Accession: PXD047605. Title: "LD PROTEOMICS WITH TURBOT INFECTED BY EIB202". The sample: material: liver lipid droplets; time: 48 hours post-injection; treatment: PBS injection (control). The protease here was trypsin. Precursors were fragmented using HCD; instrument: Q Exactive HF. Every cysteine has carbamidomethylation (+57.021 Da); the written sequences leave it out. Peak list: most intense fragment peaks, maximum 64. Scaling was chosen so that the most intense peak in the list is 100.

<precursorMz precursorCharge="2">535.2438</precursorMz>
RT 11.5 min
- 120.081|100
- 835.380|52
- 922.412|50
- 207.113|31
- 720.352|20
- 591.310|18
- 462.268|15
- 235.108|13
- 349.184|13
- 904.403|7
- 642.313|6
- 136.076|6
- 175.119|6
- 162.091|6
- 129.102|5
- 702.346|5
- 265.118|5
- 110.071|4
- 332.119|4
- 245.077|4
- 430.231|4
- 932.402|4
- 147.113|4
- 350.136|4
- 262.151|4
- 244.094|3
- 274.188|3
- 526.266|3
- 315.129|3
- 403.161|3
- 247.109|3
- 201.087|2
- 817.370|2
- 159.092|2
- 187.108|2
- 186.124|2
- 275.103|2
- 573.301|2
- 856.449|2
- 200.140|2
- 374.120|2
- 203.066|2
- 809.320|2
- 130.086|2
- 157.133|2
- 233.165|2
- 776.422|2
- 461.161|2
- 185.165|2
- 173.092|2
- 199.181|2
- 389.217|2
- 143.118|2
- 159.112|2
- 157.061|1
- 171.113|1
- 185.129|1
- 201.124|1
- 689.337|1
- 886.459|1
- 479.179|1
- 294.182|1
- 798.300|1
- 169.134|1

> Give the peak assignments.
- y1, 175.12
- y2, 262.15
- y3, 349.18
- y4, 462.27
- y5, 591.31
- y6, 720.35
- y7, 835.38
- y8, 922.41
- b2, 235.11
- b3, 350.14
- b4, 479.18
- y5-H2O, 573.30
- y6-H2O, 702.35
- y7-H2O, 817.37
- y8-H2O, 904.40
- a2, 207.11
- int LS, 201.12
- int SD, 203.07
- int DE, 245.08
- int DEE, 374.12
- imm F, 120.08

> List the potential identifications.
FSDEELSSR
Assignment confidence: confident, 99%
Also possible: none in contention

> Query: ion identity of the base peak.
The signal at m/z 120.081 is annotated imm F: the immonium ion of phenylalanine.

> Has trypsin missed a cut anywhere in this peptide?
No site was missed.

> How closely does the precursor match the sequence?
We calculate m/z 535.2435, so the error is +0.6 ppm.

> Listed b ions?
b2, b3 and b4.